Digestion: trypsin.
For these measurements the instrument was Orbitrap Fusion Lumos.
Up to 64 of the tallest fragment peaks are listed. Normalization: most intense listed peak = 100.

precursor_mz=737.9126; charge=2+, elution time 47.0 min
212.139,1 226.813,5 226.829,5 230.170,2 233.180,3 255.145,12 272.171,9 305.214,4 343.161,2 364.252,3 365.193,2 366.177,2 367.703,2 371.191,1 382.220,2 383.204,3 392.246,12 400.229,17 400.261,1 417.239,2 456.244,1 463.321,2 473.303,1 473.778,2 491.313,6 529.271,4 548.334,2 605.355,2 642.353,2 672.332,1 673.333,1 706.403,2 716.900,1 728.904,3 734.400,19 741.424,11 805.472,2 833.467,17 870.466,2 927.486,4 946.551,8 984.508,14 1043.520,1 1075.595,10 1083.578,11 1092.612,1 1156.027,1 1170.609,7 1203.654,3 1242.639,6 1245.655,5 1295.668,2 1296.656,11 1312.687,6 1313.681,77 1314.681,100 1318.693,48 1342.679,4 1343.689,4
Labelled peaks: 734.400 = b5 | 400.229 = y3 | 833.467 = b6 | 984.508 = y9 | 392.246 = b1 | 255.145 = y2-NH3 | 1083.578 = y10 | 741.424 = y6 | 1075.595 = b8 | 272.171 = y2 | 946.551 = b7 | 491.313 = b2 | 927.486 = y8 | 529.271 = y4 | 305.214 = tag ion | 1203.654 = b9 | 728.904 = precursor-H2O 2+ | 364.252 = a1 | 383.204 = y3-NH3 | 463.321 = a2 | 548.334 = b3 | 805.472 = a6 | 870.466 = y7 | 642.353 = y5 | 605.355 = b4 | 382.220 = y3-H2O | 706.403 = a5 | 343.161 = int. VGGE | 473.303 = b2-H2O | 371.191 = int. IEQ
Candidate sequences:
- (+304.21)-SVGGEVIEQPR - 99%
Mods: a TMTpro tag on the N-terminus
Molecular formula: C57[13C]7H108N16[15N]2O21
Theoretical neutral mass: 1473.8112 Da
Cleavages seen: 9 of 10
Measured neutral mass: 1473.811 Da
Residues the ladder does not order: P10-R11